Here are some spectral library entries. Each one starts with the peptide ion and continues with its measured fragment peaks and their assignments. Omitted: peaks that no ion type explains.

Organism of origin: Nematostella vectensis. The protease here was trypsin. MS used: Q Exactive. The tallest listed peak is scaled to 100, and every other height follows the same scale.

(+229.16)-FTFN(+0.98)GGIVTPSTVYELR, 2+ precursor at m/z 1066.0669
112.087|3% [imm(R-NH3)]
120.081|6% [imm(F)]
136.075|7% [imm(Y)]
158.092|8% [y1-NH3]
173.128|2% [int VT-CO]
175.118|44% [y1]
201.123|5% [int VT]
230.169|100% [cleaved tag]
263.138|2% [int VY]
268.128|11% [int TPS-H2O]
271.175|9% [y2-NH3]
286.139|4% [int TPS]
288.202|43% [y2]
293.112|5% [int YE]
349.242|26% [a1]
377.237|48% [b1]
385.207|4% [int VTPS]
417.244|3% [y3]
450.290|10% [a2]
460.274|5% [b2-H2O]
478.284|36% [b2]
548.270|2% [int PSTVY]
563.282|4% [y4-NH3]
580.308|5% [y4]
597.358|12% [a3]
607.342|4% [b3-H2O]
625.352|17% [b3]
677.312|3% [int PSTVYE]
679.374|4% [y5]
740.378|92% [b4]
780.418|2% [y6]
797.400|4% [b5]
854.420|15% [b6]
939.511|7% [a7]
947.481|4% [y8-NH3]
964.506|16% [y8]
967.505|18% [b7]
1149.609|5% [b9-H2O]
1164.621|9% [y10]
1167.620|16% [b9]
1277.711|2% [y11]
1334.722|4% [y12]
1373.734|3% [y13-H2O]
1391.747|62% [y13]
1488.758|2% [y14-H2O]
1506.774|12% [y14]
1653.846|4% [y15]
1754.881|3% [y16]
Probability correct: 99%